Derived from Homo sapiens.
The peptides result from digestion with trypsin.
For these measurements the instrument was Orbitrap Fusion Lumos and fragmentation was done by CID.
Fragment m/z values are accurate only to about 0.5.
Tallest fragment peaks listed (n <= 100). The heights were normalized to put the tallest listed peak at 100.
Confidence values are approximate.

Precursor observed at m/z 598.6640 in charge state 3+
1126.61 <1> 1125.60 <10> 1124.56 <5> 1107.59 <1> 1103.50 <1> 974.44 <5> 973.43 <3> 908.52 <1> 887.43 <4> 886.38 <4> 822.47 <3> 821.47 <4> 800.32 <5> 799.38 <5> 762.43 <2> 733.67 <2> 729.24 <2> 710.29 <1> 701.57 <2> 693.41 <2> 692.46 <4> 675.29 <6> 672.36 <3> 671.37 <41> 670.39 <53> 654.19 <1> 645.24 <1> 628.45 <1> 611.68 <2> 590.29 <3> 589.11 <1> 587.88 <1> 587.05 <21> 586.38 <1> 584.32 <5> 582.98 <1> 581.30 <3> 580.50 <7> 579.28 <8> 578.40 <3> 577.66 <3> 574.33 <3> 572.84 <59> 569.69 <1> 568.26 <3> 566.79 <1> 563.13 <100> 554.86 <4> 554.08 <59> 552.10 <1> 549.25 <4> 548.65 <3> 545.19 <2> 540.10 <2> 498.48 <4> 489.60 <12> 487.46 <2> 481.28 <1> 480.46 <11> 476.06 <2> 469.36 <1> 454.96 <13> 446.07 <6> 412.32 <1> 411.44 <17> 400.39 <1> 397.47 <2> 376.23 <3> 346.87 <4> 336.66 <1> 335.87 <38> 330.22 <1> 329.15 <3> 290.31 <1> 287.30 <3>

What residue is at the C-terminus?
That is arginine (R).

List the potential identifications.
(tmt)-HLVLESSEPPFGPR
Match confidence: 0.99
Alternatives: none

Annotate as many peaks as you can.
287.30: y5++
329.15: y3
335.87: y6++
346.87: b4++
411.44: b5++
454.96: b6++
480.46: b2
481.28: b2 13C
498.48: b7++
554.08: b8-H2O++
563.13: b8++
579.28: b3
670.39: y6
692.46: b4
799.38: y7
821.47: b5
886.38: y8
973.43: y9
1124.56: b8